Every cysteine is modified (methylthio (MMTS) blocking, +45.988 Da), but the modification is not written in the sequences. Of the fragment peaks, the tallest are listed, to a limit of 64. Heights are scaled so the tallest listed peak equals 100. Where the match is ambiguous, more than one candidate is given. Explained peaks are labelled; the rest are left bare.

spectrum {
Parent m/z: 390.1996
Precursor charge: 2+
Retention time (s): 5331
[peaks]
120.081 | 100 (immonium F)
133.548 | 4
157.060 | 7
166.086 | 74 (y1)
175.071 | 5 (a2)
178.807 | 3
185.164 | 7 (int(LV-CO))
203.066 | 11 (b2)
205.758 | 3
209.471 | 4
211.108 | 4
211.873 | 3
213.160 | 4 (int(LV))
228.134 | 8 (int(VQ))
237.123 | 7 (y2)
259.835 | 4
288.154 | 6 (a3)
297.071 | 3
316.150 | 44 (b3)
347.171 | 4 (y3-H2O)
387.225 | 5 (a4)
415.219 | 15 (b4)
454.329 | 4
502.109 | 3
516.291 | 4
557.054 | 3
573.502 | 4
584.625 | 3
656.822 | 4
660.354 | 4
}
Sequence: SDLVQAF 0.95
Mods: none
Chemical formula: C35H54N8O12
Calculated mass: 778.3861 Da
Mass error: -1.9 ppm
Share of listed intensity explained: 82%
Bonds covered: 5 of 6
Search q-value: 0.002
Taxon: Marchantia polymorpha
Measured neutral mass: 778.385 Da
Specificity: one end was not made by the enzyme

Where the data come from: Organism of origin: Marchantia polymorpha. Digestion protease: trypsin. Instrument: Orbitrap Exploris 480, HCD.